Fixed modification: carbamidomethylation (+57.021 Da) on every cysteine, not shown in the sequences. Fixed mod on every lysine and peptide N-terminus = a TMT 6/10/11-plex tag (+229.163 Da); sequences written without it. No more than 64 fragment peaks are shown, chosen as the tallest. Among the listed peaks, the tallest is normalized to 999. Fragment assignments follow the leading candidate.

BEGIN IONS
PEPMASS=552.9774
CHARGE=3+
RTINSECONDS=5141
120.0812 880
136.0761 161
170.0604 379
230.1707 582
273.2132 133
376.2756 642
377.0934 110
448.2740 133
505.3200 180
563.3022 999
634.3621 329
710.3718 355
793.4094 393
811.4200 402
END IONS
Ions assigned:
376.28,y1
505.32,y2
634.36,y3
448.27,b2
563.30,b3
710.37,b4
811.42,b5
793.41,b5-H2O
273.21,a1
120.08,F immonium
230.17,whole tag
Shortlist: {"AFDFTVLEEK": "99%"}
Formula: C72[13C]8H123N13[15N]2O22; Precursor error: -4.4 ppm; Species: Danio rerio

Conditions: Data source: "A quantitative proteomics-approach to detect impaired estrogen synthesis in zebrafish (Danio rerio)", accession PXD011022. Sampled organism(s): Danio rerio. Tissue homogenized in urea/thiourea/CHAPS/TEAB; TCEP reduction, iodoacetamide alkylation, overnight trypsin digestion; TMT-6plex labelling and pooling; nanoLC gradient 5–95% acetonitrile, data-dependent acquisition on Q Exactive. Sample details: material: testis; time: 21 days exposure. Proteins were subjected to digestion with trypsin. Instrument = Q Exactive.